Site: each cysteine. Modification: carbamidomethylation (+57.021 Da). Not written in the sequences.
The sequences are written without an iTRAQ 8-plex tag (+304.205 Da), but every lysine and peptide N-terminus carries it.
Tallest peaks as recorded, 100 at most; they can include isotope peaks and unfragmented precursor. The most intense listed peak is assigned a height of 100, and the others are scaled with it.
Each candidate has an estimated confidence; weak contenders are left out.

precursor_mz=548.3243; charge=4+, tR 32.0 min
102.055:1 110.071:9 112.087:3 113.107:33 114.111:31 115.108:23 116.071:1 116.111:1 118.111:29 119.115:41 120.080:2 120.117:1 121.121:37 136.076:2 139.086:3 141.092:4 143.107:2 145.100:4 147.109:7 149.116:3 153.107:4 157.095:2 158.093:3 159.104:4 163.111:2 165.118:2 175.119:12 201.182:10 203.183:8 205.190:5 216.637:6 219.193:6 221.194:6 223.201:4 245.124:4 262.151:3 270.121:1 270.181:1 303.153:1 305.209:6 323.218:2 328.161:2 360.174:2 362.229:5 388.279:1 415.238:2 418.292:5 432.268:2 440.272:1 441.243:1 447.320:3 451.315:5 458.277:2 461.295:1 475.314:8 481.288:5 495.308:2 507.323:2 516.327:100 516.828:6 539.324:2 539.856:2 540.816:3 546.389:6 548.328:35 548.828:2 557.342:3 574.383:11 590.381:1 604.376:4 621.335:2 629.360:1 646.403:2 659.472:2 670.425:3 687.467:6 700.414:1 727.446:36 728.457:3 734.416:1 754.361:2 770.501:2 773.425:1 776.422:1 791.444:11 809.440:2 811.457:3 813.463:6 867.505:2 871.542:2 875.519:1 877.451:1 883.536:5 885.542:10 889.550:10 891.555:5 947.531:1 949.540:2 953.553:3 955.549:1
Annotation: 175.119 -> y1 +R; 432.268 -> y3 +TR; 216.637 -> y3(2+); 418.292 -> b1 +L; 646.403 -> b3 +ID; 539.856 -> b4(2+) +K; 604.376 -> b5(2+) +E; 158.093 -> y1-17; 415.238 -> y3-17; 754.361 -> y6-17; 548.328 -> precursor(4+); 102.055 -> imm. E; 110.071 -> imm. H; 112.087 -> imm. R-17; 113.107 -> tag reporter; 114.111 -> tag reporter; 115.108 -> tag reporter; 116.111 -> tag reporter; 118.111 -> tag reporter; 119.115 -> tag reporter; 120.117 -> tag reporter; 121.121 -> tag reporter
Peptide call: LIDKEVISHDTRR (90%)
Formula: C81[13C]14H164N28[15N]2O28; Calculated monoisotopic mass: 2189.2742 Da; Share of listed intensity explained: 42%; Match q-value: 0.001; Observed mass: 2189.268 Da; Residues whose order the peaks leave open: I2-D3, V6-D10, T11-R12

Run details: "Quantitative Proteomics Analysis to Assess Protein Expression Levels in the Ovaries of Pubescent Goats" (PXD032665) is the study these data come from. organism=Capra hircus. The sample: strain: Anhui white goat; material: ovary; itraq mix: prepubertal and pubertal ovaries. The sample was digested using trypsin. Instrument = Q Exactive HF.